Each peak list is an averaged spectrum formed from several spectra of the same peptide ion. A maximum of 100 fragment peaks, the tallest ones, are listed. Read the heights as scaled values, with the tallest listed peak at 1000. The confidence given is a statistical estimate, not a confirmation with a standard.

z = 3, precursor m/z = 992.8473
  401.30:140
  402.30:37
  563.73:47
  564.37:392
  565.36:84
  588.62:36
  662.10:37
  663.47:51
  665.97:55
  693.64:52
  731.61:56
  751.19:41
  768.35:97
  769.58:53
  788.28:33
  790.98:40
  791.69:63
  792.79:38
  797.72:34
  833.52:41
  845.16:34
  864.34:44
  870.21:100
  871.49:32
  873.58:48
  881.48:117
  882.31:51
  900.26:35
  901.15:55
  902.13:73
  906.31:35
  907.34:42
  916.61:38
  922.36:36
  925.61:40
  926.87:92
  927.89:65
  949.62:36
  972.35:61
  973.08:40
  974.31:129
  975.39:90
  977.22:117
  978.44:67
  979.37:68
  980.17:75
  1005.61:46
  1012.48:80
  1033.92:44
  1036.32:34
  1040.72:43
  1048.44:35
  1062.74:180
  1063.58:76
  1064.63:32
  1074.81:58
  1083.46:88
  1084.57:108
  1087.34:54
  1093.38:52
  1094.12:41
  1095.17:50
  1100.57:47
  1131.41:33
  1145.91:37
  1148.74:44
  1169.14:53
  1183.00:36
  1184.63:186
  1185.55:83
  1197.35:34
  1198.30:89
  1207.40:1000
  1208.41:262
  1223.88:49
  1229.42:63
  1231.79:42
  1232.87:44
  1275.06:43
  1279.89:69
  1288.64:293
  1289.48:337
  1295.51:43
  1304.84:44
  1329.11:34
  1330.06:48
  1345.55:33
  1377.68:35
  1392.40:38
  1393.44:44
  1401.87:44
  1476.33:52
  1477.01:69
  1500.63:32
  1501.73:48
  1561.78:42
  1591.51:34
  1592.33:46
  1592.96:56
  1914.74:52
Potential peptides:
- [Dimethyl]-VIENANVIMATYEDPLLGDVQVYPEK[Dimethyl] (confident)
Modifications: dimethylation on the N-terminus and dimethylation on K26
Elemental formula: C135H214N30O43S
Explained intensity: 44%
Species: Arabidopsis thaliana
Stretches of unproven order: V1-V7, Y12-L17, D19-Q21, P24-E25
Interpreted peaks:
401.30,y3
402.30,y3 isotope
564.37,y4
565.36,y4 isotope
663.47,y5
768.35,b7
881.48,b8
882.31,b8 isotope
974.31,y17-H2O++ or y17-NH3++
1005.61,y8
1012.48,b9
1062.74,y9
1063.58,y9 isotope
1083.46,b10
1084.57,b20-H2O++
1184.63,b11
1185.55,b11 isotope
1198.30,b22-H2O++
1207.40,b22++
1288.64,y11 or b23++
1401.87,b25++

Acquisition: The sample comes from Arabidopsis thaliana. For these spectra the fragmentation method was CID. Fragments were measured at unit resolution, so match them within 0.5 m/z.